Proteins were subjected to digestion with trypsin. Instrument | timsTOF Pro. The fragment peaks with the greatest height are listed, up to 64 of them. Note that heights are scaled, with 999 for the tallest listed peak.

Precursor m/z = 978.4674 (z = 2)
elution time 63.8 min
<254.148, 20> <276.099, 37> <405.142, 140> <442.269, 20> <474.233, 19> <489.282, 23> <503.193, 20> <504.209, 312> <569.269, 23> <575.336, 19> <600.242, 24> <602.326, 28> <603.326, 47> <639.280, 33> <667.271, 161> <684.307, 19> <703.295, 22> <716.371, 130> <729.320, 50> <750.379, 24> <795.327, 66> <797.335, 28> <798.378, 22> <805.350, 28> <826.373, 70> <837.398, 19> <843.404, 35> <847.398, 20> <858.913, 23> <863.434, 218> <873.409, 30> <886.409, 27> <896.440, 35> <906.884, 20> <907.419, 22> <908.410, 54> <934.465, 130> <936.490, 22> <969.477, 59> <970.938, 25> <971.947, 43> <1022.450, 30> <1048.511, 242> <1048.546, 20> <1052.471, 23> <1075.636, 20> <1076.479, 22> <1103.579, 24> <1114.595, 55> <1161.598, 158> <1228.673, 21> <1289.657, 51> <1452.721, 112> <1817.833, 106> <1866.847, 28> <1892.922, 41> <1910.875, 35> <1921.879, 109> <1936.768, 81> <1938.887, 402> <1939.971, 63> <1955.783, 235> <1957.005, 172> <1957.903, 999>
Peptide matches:
1. M[+15.9949]QEVYQLNAFNNAEIR [almost certain]
Elemental formula: C84H130N24O28S; Precursor error: -0.2 ppm; Intensity explained: 39%; Cleavages seen: 10 of 15
Peaks accounted for:
276.099 → b2
405.142 → b3
504.209 → b4
602.326 → y5
639.280 → a5
667.271 → b5
716.371 → y6
795.327 → b6
863.434 → y7
896.440 → y15-NH3^2
908.410 → b7
934.465 → y8
969.477 → prec-H2O^2
1022.450 → b8
1048.511 → y9
1076.479 → b9-NH3
1161.598 → y10
1289.657 → y11
1452.721 → y12